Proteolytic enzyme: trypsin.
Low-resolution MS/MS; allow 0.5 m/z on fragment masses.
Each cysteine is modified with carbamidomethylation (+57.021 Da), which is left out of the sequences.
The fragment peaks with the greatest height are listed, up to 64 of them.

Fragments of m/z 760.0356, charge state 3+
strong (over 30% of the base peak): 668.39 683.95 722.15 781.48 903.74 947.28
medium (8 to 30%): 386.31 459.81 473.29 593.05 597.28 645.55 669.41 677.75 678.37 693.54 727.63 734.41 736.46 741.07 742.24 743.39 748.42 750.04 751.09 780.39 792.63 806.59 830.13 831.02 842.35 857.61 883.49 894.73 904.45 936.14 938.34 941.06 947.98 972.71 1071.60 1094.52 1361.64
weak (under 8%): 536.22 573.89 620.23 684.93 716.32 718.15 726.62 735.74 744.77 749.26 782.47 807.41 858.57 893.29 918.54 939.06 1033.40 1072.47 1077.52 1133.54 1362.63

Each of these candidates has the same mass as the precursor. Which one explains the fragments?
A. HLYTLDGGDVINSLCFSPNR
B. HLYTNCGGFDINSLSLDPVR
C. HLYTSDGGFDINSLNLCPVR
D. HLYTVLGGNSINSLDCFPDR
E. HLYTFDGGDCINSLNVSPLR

Choice A, HLYTLDGGDVINSLCFSPNR. Matched ions (b and y): 17 for A, 1 for B, 4 for C, 4 for D and 5 for E.

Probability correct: 0.99
Interpreted peaks: 947.28 -> b17++; 903.74 -> b16++; 750.04 -> b14++; 473.29 -> y4+; 741.07 -> b14-H2O++; 693.54 -> b13++; 780.39 -> y6+; 386.31 -> y3+; 857.61 -> b8+; 1094.52 -> y9+; 593.05 -> b11++; 830.13 -> b15++; 1071.60 -> b10+; 620.23 -> y5+; 893.29 -> y7+; 1072.47 -> b10+ isotope; 858.57 -> b8+ isotope; 536.22 -> b10++; 1077.52 -> y9-NH3+